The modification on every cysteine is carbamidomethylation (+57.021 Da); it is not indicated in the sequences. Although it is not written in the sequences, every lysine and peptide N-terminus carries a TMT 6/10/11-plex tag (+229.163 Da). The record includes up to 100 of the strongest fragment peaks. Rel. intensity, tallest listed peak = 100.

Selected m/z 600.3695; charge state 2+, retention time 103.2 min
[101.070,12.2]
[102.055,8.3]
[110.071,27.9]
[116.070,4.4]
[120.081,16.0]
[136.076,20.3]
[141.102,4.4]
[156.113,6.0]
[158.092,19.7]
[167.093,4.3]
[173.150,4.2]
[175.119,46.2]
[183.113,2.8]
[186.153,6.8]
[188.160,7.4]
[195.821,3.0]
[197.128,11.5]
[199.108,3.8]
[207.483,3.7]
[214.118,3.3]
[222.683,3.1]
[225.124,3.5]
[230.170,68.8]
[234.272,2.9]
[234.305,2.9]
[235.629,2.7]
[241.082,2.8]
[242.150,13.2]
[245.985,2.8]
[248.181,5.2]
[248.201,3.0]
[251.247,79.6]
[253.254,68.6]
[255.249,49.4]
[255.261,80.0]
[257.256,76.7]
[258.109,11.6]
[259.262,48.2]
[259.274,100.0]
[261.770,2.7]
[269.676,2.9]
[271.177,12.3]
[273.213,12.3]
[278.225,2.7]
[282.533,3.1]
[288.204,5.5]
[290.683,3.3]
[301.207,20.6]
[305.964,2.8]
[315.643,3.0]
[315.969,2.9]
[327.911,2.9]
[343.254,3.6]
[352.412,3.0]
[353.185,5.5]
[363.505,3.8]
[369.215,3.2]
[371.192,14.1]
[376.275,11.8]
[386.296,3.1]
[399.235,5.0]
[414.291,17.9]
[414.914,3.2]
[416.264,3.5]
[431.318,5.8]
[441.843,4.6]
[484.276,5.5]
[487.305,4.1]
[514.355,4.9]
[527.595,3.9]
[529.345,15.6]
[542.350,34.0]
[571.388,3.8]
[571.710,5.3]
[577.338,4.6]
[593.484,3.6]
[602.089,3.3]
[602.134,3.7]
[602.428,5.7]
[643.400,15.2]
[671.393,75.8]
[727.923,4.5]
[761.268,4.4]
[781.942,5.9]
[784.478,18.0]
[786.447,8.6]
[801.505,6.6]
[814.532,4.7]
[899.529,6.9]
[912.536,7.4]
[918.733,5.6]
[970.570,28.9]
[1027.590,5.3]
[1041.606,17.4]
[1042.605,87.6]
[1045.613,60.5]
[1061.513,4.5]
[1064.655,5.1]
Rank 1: ALQELQIR (50%); else ALQEIQIR (50%)
These differ only by I and L, which have the same mass.
What each peak is (top candidate): b4 671.393, cleaved tag 230.170, y1 175.119, b3 542.350, b1 301.207, y1-NH3 158.092, b5 784.478, b2 414.291, y4 529.345, a4 643.400, internal LQE 371.192, a1 273.213, y2-NH3 271.177, Q immonium 101.070, y6 786.447, E immonium 102.055, b6 912.536, y7 899.529, internal LQE-H2O 353.185, internal LQEL 484.276, y2 288.204, y3-NH3 399.235, a3 514.355, y3 416.264, a2 386.296

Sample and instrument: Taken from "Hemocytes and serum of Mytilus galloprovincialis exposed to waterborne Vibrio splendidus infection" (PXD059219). Sampled organism(s): Mytilus galloprovincialis. Mediterranean mussels were challenged with waterborne Vibrio splendidus for 24 hours and hemolymph proteomes were compared with unchallenged controls. Hemocytes and serum were analysed separately, each as a TMT 10-plex of 5 control and 5 infected pools, fractionated into 8 high-pH fractions. Sample conditions: run type: fraction series; material: hemocytes; tmt mix: 5 control and 5 Vibrio splendidus infected pools; fraction: high pH fraction 5. The proteins underwent trypsin digestion. Measured on LTQ Orbitrap Elite.